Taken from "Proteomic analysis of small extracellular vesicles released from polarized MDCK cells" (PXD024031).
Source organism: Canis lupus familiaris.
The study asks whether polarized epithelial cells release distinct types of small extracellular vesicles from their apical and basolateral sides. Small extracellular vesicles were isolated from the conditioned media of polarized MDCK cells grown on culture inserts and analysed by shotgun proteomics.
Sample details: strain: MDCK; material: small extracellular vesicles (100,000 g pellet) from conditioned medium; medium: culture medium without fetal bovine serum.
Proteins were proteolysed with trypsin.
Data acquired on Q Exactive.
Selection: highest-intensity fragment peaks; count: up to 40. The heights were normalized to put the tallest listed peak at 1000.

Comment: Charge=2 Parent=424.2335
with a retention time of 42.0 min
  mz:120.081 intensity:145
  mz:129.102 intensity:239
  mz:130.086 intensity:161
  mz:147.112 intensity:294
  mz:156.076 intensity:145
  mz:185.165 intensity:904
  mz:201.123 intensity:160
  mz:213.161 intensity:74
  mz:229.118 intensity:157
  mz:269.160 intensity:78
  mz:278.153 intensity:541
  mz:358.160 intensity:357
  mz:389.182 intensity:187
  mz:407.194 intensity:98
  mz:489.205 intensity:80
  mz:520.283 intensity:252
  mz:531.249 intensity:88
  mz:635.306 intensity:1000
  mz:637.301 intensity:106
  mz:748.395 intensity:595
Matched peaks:
635.306: y5
185.165: a2
748.395: y6
278.153: y2
358.160: DLE internal
147.112: y1
520.283: y4
129.102: y1-H2O
389.182: y3-H2O
130.086: y1-NH3
201.123: LD-CO internal
229.118: LD internal
407.194: y3
489.205: DLEM internal
213.161: b2
Likeliest peptide: VLDLEMK - almost certain, 99%
Theoretical neutral mass: 846.4521 Da
Share of listed intensity explained: 90%
Backbone bonds with an ion: 6 of 6
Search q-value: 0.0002
Neutral mass: 846.452 Da
Order taken from the database: none